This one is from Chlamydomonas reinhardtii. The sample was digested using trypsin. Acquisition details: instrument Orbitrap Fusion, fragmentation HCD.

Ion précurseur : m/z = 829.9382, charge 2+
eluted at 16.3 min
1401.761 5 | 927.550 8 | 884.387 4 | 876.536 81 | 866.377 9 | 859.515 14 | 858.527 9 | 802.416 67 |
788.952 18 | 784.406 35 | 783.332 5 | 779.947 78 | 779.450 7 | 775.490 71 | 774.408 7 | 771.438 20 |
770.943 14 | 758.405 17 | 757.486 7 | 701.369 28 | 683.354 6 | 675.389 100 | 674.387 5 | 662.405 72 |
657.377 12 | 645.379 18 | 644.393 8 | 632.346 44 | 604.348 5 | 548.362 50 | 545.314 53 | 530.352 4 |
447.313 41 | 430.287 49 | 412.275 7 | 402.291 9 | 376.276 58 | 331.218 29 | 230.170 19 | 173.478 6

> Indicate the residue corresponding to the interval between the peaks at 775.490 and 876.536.
Measured gap 101.046 versus residue mass 101.048: a match to threonine (T).

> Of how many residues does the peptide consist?
Residue count: 11.

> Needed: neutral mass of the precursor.
First m/z − 1.00728, then × 2: 1657.862 Da.

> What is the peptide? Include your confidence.
  [TMT6plex]-TVDSC[Trioxidation]TLNTAK[TMT6plex] (0.90)

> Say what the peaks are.
230.170 tag ion
331.218 b1
376.276 y1
402.291 a2
412.275 b2-H2O
430.287 b2
447.313 y2
530.352 y3-H2O
545.314 b3
548.362 y3
604.348 a4
632.346 b4
644.393 y4-H2O
645.379 y4-NH3
662.405 y4
775.490 y5
858.527 y6-H2O
859.515 y6-NH3
866.377 b6-H2O
876.536 y6
884.387 b6

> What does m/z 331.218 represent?
m/z 331.218 = b1; the first residue (T), charge 1+.

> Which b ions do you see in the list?
b1, b2, b3, b4 and b6.